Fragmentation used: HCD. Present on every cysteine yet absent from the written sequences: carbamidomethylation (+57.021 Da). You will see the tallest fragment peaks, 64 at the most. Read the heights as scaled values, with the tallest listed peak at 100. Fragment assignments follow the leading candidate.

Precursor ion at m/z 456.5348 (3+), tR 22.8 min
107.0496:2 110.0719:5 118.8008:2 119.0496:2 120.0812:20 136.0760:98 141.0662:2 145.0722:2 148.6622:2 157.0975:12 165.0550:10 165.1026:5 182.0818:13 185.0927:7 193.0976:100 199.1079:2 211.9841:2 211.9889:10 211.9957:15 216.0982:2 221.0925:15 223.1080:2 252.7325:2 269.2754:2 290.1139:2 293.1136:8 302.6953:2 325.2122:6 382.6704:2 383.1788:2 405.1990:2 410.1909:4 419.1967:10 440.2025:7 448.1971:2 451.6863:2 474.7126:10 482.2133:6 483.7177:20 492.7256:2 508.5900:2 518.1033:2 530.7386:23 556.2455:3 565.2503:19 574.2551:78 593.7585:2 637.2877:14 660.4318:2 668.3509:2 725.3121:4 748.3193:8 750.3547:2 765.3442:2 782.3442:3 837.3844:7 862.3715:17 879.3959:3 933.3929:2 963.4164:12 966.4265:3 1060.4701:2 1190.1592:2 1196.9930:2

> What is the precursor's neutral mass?
Take the m/z, subtract 1.00728, multiply what remains by 3, and you get 1366.583 Da.

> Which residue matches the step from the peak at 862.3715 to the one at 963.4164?
The gap equals 101.0449 and corresponds to threonine (T), which has a residue mass of 101.0477.

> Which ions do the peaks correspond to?
182.0818 y(1)
725.3121 y(5)
862.3715 y(6)
963.4164 y(7)
482.2133 y(7)^2+
1060.4701 y(8)
530.7386 y(8)^2+
574.2551 y(9)^2+
221.0925 b(2)
593.7585 b(10)^2+
293.1136 y(2)-H2O
565.2503 y(9)-H2O^2+
290.1139 b(3)-H2O
193.0976 a(2)
157.0975 int SP-CO
185.0927 int SP
199.1079 int PT
750.3547 int PTHREE
110.0719 Imm-H
136.0760 Imm-Y

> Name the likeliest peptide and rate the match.
GYSPTHREEEY
Est. probability: 0.99

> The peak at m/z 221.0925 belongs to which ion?
Assignment for m/z 221.0925: b(2), i.e. the first 2 residues (GY), charge 1+.

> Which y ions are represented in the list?
y1, y5, y6, y7, y8 and y9.